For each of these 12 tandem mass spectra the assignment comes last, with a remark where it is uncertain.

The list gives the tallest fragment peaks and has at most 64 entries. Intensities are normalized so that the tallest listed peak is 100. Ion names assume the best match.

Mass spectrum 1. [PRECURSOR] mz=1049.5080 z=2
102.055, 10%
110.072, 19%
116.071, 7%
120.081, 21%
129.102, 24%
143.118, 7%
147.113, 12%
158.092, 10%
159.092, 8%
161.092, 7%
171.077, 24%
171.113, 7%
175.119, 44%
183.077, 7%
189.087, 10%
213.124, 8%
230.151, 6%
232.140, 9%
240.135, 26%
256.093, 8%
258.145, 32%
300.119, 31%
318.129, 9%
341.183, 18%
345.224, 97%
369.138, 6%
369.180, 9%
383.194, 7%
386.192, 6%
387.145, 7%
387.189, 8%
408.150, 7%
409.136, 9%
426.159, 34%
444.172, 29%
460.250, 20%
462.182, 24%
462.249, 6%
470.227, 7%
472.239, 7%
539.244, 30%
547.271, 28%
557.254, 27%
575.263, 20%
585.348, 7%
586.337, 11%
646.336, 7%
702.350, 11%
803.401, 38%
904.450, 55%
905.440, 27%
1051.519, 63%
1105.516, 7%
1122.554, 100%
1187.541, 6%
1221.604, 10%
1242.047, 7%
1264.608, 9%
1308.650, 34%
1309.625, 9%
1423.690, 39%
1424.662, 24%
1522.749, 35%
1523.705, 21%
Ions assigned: imm E 102.06; imm F 120.08; GI-28 internal 143.12; y1-17 158.09; a2 161.09; b2-18 171.08; GI internal 171.11; y1 175.12; b2 189.09; SGI-18 internal 240.14; SGI internal 258.15; b3-18 300.12; b3 318.13; y3 345.22; ESGI internal 387.19; b5-18 444.17; y4 460.25; b5 462.18; a6 547.27; b6-18 557.25; b6 575.26; y6 702.35; y7 803.40; y8 904.45; y9 1051.52; y10-17 1105.52; y10 1122.55; y12 1308.65; y13 1423.69; y14 1522.75
Best candidate: STESGIVDSVAFTTNQDGLR as its M+1 isotope
Est. probability: 99%
Could also be: none found
Chemical formula: C87H141N25O35; Monoisotopic mass: 2096.0022 Da; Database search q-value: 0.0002; Measured neutral mass: 2097.001 Da (M+1 peak)

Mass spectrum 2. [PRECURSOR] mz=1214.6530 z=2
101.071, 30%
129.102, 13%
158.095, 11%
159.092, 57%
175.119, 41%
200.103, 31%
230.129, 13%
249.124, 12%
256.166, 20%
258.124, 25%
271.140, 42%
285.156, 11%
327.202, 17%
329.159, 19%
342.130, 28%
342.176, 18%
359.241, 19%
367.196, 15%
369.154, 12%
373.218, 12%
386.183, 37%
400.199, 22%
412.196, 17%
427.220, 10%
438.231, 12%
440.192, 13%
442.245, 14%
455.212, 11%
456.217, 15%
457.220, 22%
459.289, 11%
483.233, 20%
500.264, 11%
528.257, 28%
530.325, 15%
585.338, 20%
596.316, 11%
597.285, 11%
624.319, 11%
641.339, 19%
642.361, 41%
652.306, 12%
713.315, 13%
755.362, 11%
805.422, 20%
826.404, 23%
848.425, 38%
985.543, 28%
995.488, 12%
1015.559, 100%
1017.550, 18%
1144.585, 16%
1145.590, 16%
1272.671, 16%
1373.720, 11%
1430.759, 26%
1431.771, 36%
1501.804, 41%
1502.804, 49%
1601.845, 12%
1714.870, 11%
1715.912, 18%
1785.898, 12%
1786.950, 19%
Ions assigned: imm Q 101.07; y1-17 158.10; imm W 159.09; y1 175.12; AQ internal 200.10; a2 230.13; AAL internal 256.17; b2 258.12; AQA internal 271.14; ANV internal 285.16; AALA internal 327.20; AQAA internal 342.18; y3 359.24; b3-17 369.15; b3 386.18; b4-17 440.19; b4 457.22; a5 500.26; b5 528.26; y5 585.34; b6-17 624.32; b6 641.34; y6 642.36; y7 805.42; y19(2+) 985.54; y9 1015.56; y13 1430.76; y13+i 1431.77; y14 1501.80; y14+i 1502.80
Best candidate: WAQAALANVAGTKEPIYGPEAIR as its M+2 isotope
Est. probability: 70%
Could also be: WAQAALAN[Deamidated]VAGTKEPIYGPEAIR as its M+1 isotope (30%)
A deamidated peptide is hard to tell from a heavier isotope of the unmodified one.
Measured neutral mass: 2427.291 Da (M+2 peak)

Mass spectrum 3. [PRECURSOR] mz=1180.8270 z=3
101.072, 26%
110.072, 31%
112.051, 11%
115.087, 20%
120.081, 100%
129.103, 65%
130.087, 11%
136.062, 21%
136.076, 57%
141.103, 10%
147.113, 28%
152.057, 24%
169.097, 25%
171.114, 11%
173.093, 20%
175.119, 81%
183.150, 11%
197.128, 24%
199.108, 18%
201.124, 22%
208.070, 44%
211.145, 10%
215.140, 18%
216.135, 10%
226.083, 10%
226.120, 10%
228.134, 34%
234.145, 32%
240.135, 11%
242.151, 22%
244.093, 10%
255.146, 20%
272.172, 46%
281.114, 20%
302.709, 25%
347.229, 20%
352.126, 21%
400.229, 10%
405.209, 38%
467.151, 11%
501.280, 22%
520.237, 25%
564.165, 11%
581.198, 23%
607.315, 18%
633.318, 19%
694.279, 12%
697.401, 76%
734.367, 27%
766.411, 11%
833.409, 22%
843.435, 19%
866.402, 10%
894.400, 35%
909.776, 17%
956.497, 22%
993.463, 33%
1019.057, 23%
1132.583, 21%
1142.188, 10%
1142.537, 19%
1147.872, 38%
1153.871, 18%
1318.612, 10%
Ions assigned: a1 101.07; imm H 110.07; imm F 120.08; y1-18 129.10; y1-17 130.09; imm Y 136.08; y1 147.11; y2-18 216.14; b2-17 226.08; y2 234.15; y3 347.23; y5 607.32
Best candidate: QNSGDNITAEAMSGYHT[Phospho]PEHLDFS[Phospho]GIMELSK as its M+1 isotope
Est. probability: 10%
Could also be: QNSGDNIT[Phospho]AEAMSGYHT[Phospho]PEHLDFSGIMELSK as its M+1 isotope (5%); QNS[Phospho]GDNITAEAMSGYHT[Phospho]PEHLDFSGIMELSK as its M+1 isotope (5%); QNSGDNITAEAMSGY[Phospho]HTPEHLDFS[Phospho]GIMELSK as its M+1 isotope (5%); something else (75%)
Same sequence; the site is what is uncertain.
Measured neutral mass: 3539.459 Da (M+1 peak)

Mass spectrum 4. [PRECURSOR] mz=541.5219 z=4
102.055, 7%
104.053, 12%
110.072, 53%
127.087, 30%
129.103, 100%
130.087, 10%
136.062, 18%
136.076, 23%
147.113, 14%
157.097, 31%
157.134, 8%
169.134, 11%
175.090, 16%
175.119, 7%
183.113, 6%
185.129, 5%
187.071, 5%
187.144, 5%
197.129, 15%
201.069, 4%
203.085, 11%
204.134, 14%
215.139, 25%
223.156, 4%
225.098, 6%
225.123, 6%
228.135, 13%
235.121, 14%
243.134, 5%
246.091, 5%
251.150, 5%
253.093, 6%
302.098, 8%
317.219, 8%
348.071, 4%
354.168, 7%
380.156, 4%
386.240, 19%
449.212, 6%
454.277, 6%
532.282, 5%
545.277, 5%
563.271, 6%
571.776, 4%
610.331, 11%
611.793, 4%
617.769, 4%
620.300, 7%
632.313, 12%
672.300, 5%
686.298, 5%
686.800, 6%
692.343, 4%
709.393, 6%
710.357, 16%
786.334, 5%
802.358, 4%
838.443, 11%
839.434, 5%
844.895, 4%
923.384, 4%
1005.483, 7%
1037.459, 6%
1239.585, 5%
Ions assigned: imm E 102.06; imm H 110.07; a2 157.13; y1 175.12; b2 185.13; b17(3+) 620.30; y6-18 692.34; y6 710.36; y8-17 923.38; y9 1037.46
Best candidate: LAIVHHPDKNPDDPTAHER as its M+1 isotope
Est. probability: 40%
Could also be: LAIVHHPDKN[Deamidated]PDDPTAHER (15%); HPGGRGMAGGQHHHRTNLDK (10%); something else (35%)
Measured neutral mass: 2162.058 Da (M+1 peak)

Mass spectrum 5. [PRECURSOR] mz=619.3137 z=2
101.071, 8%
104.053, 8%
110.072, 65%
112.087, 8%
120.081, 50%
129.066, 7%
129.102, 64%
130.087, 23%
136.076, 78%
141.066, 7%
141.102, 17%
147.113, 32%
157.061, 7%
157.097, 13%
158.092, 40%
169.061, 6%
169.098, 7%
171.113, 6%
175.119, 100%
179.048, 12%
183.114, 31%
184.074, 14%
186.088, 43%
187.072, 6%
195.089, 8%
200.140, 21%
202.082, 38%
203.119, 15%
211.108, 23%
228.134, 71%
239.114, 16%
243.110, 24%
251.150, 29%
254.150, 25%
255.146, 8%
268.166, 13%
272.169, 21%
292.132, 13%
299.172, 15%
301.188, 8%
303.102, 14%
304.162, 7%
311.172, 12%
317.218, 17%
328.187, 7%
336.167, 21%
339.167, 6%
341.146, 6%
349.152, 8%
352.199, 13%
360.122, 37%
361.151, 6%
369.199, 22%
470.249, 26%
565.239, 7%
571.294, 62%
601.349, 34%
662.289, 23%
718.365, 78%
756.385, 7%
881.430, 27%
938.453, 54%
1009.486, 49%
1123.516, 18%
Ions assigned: AG-28 internal 101.07; imm H 110.07; imm R-17 112.09; imm F 120.08; AG internal 129.07; imm Y 136.08; y1-17 158.09; y1 175.12; NA internal 186.09; GH internal 195.09; a2 200.14; b2-17 211.11; b2 228.13; NAG internal 243.11; AGY internal 292.13; b3 299.17; b4-17 339.17; y3 369.20; y4 470.25; y5 571.29; y6 718.37; y7 881.43; y8 938.45; y9 1009.49; y10 1123.52
Best candidate: INAGYFTTGHR as its M+1 isotope
Est. probability: 99%
Could also be: none found
Chemical formula: C55H81N17O16; Monoisotopic mass: 1235.6047 Da; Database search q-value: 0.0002; Measured neutral mass: 1236.613 Da (M+1 peak)

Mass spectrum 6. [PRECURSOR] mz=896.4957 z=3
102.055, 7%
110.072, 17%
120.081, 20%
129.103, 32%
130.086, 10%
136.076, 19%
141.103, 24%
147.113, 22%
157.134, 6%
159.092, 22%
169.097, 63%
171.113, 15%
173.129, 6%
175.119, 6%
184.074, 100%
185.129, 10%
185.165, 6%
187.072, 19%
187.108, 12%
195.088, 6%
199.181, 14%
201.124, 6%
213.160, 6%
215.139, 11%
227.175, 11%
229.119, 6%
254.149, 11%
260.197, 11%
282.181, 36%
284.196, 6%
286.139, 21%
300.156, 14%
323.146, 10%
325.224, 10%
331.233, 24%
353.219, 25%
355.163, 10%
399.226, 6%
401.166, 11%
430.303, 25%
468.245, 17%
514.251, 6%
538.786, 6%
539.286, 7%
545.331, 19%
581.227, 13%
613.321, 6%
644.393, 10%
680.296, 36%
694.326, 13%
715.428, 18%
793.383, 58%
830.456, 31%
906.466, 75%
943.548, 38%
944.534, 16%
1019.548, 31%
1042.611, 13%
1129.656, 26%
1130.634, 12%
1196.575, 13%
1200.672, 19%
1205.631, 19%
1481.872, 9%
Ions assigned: imm E 102.06; imm H 110.07; y1-18 129.10; y1-17 130.09; PA-28 internal 141.10; y1 147.11; AL-28 internal 157.13; PA internal 169.10; IG internal 171.11; AL internal 185.13; VL-28 internal 185.17; GE internal 187.07; SV internal 187.11; b2 195.09; LL-28 internal 199.18; EV-28 internal 201.12; VL internal 213.16; LL internal 227.18; EV internal 229.12; y2 260.20; PAL internal 282.18; LIG internal 284.20; DAV internal 286.14; IGE internal 300.16; b3 323.15; y3 331.23; PALA internal 353.22; GEPA internal 355.16; VLDA internal 399.23; DAVD internal 401.17; y4 430.30; b10(2+) 538.79; b10(2+)+i 539.29; y5 545.33; b5 581.23; y6 644.39; b6 680.30; y7 715.43; b7 793.38; y8 830.46; b8 906.47; y9 943.55; b9 1019.55; y10 1042.61; y11 1129.66; y12 1200.67; b11 1205.63; y15 1481.87
Best candidate: GHQEEVLLIGEPALASVLDAVDVALK as its M+1 isotope
Est. probability: 99%
Could also be: none found
Chemical formula: C120H200N30O39; Monoisotopic mass: 2685.4589 Da; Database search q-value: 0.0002; Measured neutral mass: 2686.465 Da (M+1 peak)

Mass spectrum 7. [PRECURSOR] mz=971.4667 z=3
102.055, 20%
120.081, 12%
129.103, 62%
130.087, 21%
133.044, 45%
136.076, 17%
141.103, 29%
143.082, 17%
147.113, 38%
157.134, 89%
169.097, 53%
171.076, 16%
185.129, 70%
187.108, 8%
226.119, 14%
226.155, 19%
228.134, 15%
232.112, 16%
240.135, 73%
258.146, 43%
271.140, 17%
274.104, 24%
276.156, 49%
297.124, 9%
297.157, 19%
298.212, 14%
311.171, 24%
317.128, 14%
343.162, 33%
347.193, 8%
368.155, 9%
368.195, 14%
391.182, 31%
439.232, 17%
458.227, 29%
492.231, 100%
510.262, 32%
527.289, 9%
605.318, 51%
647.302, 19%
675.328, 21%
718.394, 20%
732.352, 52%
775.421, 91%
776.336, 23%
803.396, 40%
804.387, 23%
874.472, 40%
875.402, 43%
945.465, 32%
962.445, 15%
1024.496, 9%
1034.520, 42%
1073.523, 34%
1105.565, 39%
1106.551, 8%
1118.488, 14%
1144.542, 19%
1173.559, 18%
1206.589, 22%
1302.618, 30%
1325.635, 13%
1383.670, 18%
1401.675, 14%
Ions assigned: imm E 102.06; y1-18 129.10; y1-17 130.09; imm C(cam) 133.04; imm Y 136.08; y1 147.11; a2 157.13; VS-18 internal 169.10; b2 185.13; VS internal 187.11; PK internal 226.16; LN internal 228.13; y2-18 258.15; y2 276.16; b3 298.21; C[Carbamidomethyl]VG internal 317.13; LND internal 343.16; y3 391.18; y4 492.23; b5-17 510.26; b5 527.29; y5 605.32; PKYEE internal 647.30; y6 718.39; y7 775.42; y8 874.47; y9 1034.52; y10 1105.57; y20(2+) 1144.54; b10 1173.56; y11 1206.59; b11 1302.62; b12-18 1383.67; b12 1401.68
Best candidate: AILNDPKYEEEVSGC[Carbamidomethyl]TAC[Carbamidomethyl]VGLITDEK as its M+1 isotope
Est. probability: 99%
Could also be: none found
Chemical formula: C123H199N31O46S2; Monoisotopic mass: 2910.3627 Da; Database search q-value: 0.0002; Measured neutral mass: 2911.378 Da (M+1 peak)

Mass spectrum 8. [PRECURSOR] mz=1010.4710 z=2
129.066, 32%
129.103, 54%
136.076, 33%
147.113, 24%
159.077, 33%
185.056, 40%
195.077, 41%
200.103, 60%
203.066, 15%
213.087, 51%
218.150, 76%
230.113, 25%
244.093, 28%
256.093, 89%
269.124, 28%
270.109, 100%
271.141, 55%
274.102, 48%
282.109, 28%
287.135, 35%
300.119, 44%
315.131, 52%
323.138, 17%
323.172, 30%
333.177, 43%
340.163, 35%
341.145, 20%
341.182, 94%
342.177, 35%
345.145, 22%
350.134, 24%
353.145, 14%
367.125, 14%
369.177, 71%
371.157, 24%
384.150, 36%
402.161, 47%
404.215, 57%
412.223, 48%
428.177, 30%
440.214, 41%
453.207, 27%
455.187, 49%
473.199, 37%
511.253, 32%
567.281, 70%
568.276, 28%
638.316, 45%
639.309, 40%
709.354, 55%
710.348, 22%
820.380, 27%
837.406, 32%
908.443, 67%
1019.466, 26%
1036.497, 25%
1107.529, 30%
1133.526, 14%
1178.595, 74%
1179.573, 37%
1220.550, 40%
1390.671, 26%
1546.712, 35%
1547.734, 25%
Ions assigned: AG internal 129.07; y1-18 129.10; imm Y 136.08; y1 147.11; SA internal 159.08; b2-18 185.06; AQ internal 200.10; b2 203.07; PD internal 213.09; y2 218.15; SAA internal 230.11; b3-18 256.09; PDG internal 270.11; AAQ internal 271.14; b3 274.10; SAAG internal 287.14; y3 333.18; GAPD internal 341.15; AAQA internal 342.18; b4 345.15; YAD internal 350.13; PDGV internal 369.18; b5-18 384.15; b5 402.16; y4 404.22; PDGVA internal 440.21; b6-18 455.19; b6 473.20; PDGVAA internal 511.25; y5 567.28; y6 638.32; y7 709.35; y8-17 820.38; y8 837.41; y9 908.44; y10-17 1019.47; y10 1036.50; y11 1107.53; y12 1178.60
Best candidate: DSAAGAPDGVAAQAQAAYADAK as its M+1 isotope
Est. probability: 98%
Could also be: none found
Chemical formula: C84H131N25O33; Monoisotopic mass: 2017.9341 Da; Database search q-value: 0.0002; Measured neutral mass: 2018.927 Da (M+1 peak)

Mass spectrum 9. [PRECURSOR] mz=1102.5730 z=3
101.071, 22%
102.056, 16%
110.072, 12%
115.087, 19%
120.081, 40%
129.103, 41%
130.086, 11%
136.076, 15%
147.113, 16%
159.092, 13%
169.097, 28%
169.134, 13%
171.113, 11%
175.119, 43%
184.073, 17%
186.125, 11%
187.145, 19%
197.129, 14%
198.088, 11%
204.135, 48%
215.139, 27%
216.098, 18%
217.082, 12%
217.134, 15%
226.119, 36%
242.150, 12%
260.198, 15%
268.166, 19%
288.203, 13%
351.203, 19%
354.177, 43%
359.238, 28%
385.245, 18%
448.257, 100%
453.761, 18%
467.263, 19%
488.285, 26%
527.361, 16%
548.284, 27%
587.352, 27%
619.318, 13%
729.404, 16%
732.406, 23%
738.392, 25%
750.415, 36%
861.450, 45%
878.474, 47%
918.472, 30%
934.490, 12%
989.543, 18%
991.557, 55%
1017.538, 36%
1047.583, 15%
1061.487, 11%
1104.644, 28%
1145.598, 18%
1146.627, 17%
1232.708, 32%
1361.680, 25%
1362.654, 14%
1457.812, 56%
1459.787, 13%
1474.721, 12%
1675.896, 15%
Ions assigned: imm Q 101.07; imm E 102.06; imm Y 136.08; LG internal 171.11; y1 175.12; QS-18 internal 198.09; QS internal 216.10; SE internal 217.08; b3(2+) 217.13; QP internal 226.12; QI internal 242.15; y2 288.20; QPQ internal 354.18; y3 359.24; PQQI internal 467.26; y4 488.29; b4 548.28; y5 587.35; b5 619.32; y12(2+) 729.40; b6 732.41; y6 750.42; b7 861.45; y7 878.47; b8 918.47; a9 989.54; y8 991.56; b9 1017.54; y9 1104.64; b10 1145.60; y10 1232.71; b12 1361.68; y12 1457.81
Best candidate: RLYDALEGVQSELGTSQPQQIIQYVEALR as its M+1 isotope
Est. probability: 75%
Could also be: RLYDALEGVQSELGTSQ[Deamidated]PQQIIQYVEALR (20%)
A deamidated peptide is hard to tell from a heavier isotope of the unmodified one.
Measured neutral mass: 3304.697 Da (M+1 peak)

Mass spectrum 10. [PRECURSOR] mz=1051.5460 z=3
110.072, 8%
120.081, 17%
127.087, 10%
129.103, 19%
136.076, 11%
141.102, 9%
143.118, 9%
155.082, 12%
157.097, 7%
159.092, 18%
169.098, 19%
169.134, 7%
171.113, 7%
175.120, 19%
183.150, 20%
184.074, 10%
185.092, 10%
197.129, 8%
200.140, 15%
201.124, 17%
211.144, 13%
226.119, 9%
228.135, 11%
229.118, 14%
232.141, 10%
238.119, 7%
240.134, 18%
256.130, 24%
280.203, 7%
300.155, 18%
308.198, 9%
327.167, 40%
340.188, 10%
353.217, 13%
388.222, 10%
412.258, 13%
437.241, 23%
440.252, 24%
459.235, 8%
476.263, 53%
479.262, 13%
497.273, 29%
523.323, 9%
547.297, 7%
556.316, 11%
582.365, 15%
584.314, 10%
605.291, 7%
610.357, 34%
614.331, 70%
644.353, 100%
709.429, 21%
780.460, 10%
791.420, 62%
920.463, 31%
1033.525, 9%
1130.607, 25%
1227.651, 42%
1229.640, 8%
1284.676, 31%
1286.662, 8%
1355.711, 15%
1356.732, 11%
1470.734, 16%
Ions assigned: imm F 120.08; GP-28 internal 127.09; PA-28 internal 141.10; LG-28 internal 143.12; GP internal 155.08; a2 157.10; PA internal 169.10; LG internal 171.11; y1 175.12; PI-28 internal 183.15; b2 185.09; ID-28 internal 201.12; PI internal 211.14; AGP internal 226.12; a3 228.14; ID internal 229.12; y2 232.14; b3-18 238.12; PAA internal 240.13; b3 256.13; IDA internal 300.16; PPI internal 308.20; b4 327.17; PIE internal 340.19; PAAL internal 353.22; a5 412.26; PPIE internal 437.24; b5 440.25; y4-17 459.24; y4 476.26; b6-18 479.26; b6 497.27; PAALGI internal 523.32; y5 547.30; a7 582.37; b7 610.36; y11(2+) 614.33; y6 644.35; b8 709.43; b9 780.46; y7 791.42; y8 920.46; y10 1130.61; y11 1227.65; y12 1284.68; y13 1355.71; y14 1470.73
Best candidate: SPAALGIVAQSSNTGVNIDAGPPIEFPAPFGR as its M+2 isotope
Est. probability: 75%
Could also be: SPAALGIVAQSSNTGVN[Deamidated]IDAGPPIEFPAPFGR as its M+1 isotope (10%); SPAALGIVAQSSN[Deamidated]TGVNIDAGPPIEFPAPFGR as its M+1 isotope (10%)
A deamidated peptide is hard to tell from a heavier isotope of the unmodified one.
Measured neutral mass: 3151.616 Da (M+2 peak)

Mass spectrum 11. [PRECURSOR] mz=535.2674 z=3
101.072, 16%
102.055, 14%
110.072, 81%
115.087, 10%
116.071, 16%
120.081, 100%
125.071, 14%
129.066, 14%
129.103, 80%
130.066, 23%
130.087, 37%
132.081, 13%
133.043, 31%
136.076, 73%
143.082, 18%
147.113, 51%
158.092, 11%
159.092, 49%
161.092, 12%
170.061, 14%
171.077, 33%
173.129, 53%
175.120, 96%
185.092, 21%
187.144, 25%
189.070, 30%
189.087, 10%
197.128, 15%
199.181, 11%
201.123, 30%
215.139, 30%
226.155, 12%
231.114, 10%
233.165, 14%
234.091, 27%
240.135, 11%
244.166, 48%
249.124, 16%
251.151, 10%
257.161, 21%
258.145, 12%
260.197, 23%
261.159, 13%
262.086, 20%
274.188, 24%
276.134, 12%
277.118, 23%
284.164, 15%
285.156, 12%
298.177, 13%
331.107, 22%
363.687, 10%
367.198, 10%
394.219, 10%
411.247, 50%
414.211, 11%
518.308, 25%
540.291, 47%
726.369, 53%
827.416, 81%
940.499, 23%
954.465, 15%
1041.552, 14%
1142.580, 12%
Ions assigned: imm E 102.06; imm H 110.07; a1 133.04; y1-17 158.09; imm W 159.09; y1 175.12; a2 234.09; y2-17 257.16; b2 262.09; y2 274.19; b3-18 331.11; y5(2+) 363.69; y3-17 394.22; y3 411.25; y6(2+) 414.21; y4 540.29; y5 726.37; y6 827.42; y7 940.50; y8 1041.55; y9 1142.58
Best candidate: C[Carbamidomethyl]TSLTTLTWEHVR
Est. probability: 99%
Could also be: none found
Chemical formula: C69H110N20O22S; Monoisotopic mass: 1602.7824 Da; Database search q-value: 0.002; Measured neutral mass: 1602.780 Da; Specificity: one end was not made by the enzyme

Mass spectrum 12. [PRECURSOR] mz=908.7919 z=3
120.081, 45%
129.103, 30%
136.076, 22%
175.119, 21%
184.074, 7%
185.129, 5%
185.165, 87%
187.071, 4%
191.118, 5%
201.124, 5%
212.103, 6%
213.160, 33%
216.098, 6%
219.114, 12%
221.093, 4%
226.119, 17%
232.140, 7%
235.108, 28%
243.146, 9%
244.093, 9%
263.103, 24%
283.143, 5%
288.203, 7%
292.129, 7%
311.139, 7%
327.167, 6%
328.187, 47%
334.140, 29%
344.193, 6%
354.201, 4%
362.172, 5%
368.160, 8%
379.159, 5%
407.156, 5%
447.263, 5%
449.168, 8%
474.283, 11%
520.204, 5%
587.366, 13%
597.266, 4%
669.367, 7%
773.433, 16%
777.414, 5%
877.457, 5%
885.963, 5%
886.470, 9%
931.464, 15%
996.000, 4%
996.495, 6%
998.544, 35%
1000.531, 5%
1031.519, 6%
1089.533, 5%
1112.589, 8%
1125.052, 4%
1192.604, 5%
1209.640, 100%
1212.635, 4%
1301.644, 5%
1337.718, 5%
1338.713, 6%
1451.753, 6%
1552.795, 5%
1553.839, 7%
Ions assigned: imm F 120.08; imm Y 136.08; y1 175.12; a2 185.17; AD internal 187.07; FA-28 internal 191.12; PN internal 212.10; b2 213.16; FA internal 219.11; GY internal 221.09; PQ internal 226.12; DF-28 internal 235.11; DAG internal 244.09; DF internal 263.10; PQG internal 283.14; y2 288.20; AGY internal 292.13; YF internal 311.14; b3 328.19; DFA internal 334.14; VDF internal 362.17; GYF internal 368.16; DAGY internal 407.16; DFAD internal 449.17; y3 474.28; y4 587.37; y11(2+) 669.37; y6 773.43; y13(2+) 777.41; y15-18(2+) 877.46; y15(2+) 886.47; y17(2+) 996.50; y8 998.54; y19(2+) 1089.53; y9 1112.59; y20(2+) 1125.05; y10-17 1192.60; y10 1209.64; y11 1337.72; y11+i 1338.71
Best candidate: LVDFADAGYFATN[Deamidated]KPNPQGEIWLR as its M+1 isotope
Est. probability: 80%
Could also be: LVDFADAGYFATNKPNPQGEIWLR as its M+2 isotope (10%)
A deamidated peptide is hard to tell from a heavier isotope of the unmodified one.
Measured neutral mass: 2723.354 Da (M+1 peak)

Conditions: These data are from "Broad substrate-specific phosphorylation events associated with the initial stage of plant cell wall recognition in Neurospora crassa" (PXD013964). Sample species: Neurospora crassa. The proteins were cleaved with trypsin. For these measurements the instrument was Q Exactive.